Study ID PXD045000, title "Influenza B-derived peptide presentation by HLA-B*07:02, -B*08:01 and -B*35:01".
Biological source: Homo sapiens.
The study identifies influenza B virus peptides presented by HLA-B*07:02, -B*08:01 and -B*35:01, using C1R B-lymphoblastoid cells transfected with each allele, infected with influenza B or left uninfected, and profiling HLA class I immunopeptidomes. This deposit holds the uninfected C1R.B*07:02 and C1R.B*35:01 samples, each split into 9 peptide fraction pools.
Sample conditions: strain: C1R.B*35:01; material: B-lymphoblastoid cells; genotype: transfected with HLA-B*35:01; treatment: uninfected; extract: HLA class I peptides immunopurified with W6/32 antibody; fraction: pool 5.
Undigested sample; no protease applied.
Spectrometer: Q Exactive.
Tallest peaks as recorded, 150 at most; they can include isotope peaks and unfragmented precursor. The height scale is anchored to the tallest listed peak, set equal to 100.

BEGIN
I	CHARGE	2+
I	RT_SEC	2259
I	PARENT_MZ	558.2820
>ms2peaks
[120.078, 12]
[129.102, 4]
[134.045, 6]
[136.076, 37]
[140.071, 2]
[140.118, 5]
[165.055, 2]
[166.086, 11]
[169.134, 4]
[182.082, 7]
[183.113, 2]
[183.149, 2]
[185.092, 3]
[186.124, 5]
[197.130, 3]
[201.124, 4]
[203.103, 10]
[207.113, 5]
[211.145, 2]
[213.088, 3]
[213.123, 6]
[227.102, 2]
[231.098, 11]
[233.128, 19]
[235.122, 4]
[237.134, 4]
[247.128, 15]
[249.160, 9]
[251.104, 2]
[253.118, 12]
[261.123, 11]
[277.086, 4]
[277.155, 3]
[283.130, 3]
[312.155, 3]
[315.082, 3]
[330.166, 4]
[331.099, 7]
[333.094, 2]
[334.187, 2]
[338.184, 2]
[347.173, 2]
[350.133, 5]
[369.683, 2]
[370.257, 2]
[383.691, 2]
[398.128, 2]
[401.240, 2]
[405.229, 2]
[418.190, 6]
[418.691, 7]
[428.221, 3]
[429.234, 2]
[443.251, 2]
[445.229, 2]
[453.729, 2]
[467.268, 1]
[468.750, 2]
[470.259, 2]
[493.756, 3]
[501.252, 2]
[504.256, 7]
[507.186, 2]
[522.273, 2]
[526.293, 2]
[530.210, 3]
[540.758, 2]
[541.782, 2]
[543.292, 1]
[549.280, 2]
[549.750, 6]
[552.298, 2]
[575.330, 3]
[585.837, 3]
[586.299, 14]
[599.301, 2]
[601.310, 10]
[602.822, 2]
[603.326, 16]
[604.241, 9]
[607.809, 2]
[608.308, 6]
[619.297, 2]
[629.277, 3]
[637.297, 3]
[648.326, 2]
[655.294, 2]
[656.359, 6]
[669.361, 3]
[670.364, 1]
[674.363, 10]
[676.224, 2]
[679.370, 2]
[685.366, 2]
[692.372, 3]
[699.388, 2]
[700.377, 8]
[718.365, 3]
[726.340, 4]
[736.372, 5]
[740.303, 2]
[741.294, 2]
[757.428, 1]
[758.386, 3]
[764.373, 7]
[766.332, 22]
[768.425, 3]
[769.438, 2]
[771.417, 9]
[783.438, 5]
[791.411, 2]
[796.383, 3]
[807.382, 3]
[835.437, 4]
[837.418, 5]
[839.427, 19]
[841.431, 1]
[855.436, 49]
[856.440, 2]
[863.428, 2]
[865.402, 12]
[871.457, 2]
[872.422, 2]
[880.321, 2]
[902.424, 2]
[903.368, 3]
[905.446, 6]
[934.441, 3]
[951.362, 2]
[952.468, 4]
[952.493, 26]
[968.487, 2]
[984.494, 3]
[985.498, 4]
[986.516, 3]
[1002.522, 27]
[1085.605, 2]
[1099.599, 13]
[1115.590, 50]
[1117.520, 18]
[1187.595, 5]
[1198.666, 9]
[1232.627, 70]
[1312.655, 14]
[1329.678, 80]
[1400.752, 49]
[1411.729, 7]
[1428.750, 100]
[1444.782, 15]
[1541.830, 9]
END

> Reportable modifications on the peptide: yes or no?
No, none.

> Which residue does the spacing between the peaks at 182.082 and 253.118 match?
The interval measures 71.036 and matches alanine (A), residue mass 71.037.

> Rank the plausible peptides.
* YPPTAPHVAY - high, 99%

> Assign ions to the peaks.
182.082 (y1), 253.118 (y2), 586.299 (y5), 758.386 (y7), 855.436 (y8), 428.221 (y8++), 952.493 (y9), 261.123 (b2), 764.373 (b7), 837.418 (y8-H2O), 233.128 (a2), 549.280 (precursor-H2O++), 136.076 (imm Y), 856.440 (y8 M+1)

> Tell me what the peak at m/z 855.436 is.
m/z 855.436 is due to y8, that is, the last 8 residues (PTAPHVAY), charge 1+.

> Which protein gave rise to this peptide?
PAN2-PAN3 deadenylation complex subunit PAN3 (PAN3, Q58A45), residues 424 to 433.

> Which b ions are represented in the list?
b2 and b7.

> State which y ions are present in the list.
y1, y2, y5, y7, y8 and y9.